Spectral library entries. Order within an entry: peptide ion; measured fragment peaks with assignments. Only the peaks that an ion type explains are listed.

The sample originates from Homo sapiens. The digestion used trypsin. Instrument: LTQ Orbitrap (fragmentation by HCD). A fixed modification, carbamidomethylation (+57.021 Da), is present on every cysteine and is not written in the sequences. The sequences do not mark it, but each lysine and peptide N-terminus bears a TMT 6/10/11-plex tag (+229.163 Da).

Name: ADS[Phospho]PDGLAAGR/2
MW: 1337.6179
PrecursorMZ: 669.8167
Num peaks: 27
158.092 2 y1-NH3
175.119 7 y1
215.114 3 y2-NH3
230.170 11 tag ion
232.140 2 y2
273.212 4 a1
286.151 3 y3-NH3
301.206 5 b1
303.177 3 y3
374.213 3 y4
416.233 21 b2
485.254 35 b3-H3PO4
544.319 42 y6
620.826 100 precursor-H3PO4++
660.807 5 precursor-H2O++
661.310 6 precursor-H2O++ M+1
697.333 11 b5-H3PO4
738.388 2 y8-H2O
754.353 2 b6-H3PO4
756.398 32 y8
795.309 5 b5
825.418 8 y9-H3PO4
852.331 4 b6
867.438 3 b7-H3PO4
923.398 2 y9
938.479 3 b8-H3PO4
940.445 3 y10-H3PO4
Match confidence: firm, 99%

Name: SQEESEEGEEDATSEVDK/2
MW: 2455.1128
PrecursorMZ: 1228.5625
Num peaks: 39
230.170 54 tag ion
289.207 4 a1
317.202 13 b1
359.249 1 y1-NH3
376.275 100 y1
417.265 4 a2
445.260 11 b2
491.301 22 y2
546.306 6 a3
574.301 21 b3
590.370 18 y3
675.349 6 a4
703.345 26 b4
719.412 7 y4
762.383 4 a5
790.373 12 b5
806.445 15 y5
891.421 6 a6
901.412 4 b6-H2O
907.491 9 y6
919.418 22 b6
960.513 3 y7-H2O
978.528 42 y7
1020.470 7 a7
1048.458 24 b7
1093.552 12 y8
1105.482 6 b8
1205.568 2 y9-NH3
1219.553 34 precursor-H2O++
1222.598 9 y9
1234.520 11 b9
1351.632 2 y10
1363.566 5 b10
1408.657 11 y11
1460.585 2 b11-H2O
1478.588 19 b11
1537.709 2 y12
1549.636 4 b12
1753.779 2 y14
Match confidence: firm, 99%

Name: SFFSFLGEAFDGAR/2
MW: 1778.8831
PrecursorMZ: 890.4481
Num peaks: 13
175.119 15 y1
230.170 11 tag ion
300.155 9 int LGE
303.177 100 y3
317.203 19 b1
464.268 31 b2
636.306 13 y6
698.372 15 b4
822.365 13 y8
845.438 12 b5
1015.545 9 b7
1144.585 12 b8
1169.557 12 y11
Match confidence: firm, 99%

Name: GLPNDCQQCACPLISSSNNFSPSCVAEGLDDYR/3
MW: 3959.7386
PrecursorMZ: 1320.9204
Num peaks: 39
133.043 10 C(cam) immonium
175.119 16 y1
183.149 26 int LP-CO
211.144 21 int LP
232.075 4 int CA
235.107 3 int FS
258.091 4 int CP
287.191 7 b1
324.228 3 int PLI
338.182 100 y2
360.133 3 int QCA
371.174 18 int CPL
372.280 18 a2
392.105 4 int CAC
400.275 49 b2
411.259 4 int PLIS
453.209 23 y3
484.259 3 int CPLI
550.222 3 y4-H2O
568.233 14 y4
611.370 15 b4
726.397 46 b5
738.339 48 y6
743.275 3 int PNDCQQ
867.382 20 y7
886.425 16 b6
938.419 42 y8
986.489 3 a7
1014.488 30 b7
1037.489 9 y9
1114.553 4 a8
1142.542 30 b8
1197.521 9 y10
1274.578 4 a9
1302.578 12 b9
1373.609 17 b10
1381.601 46 y12
1468.632 24 y13
1533.645 13 b11
Match confidence: firm, 99%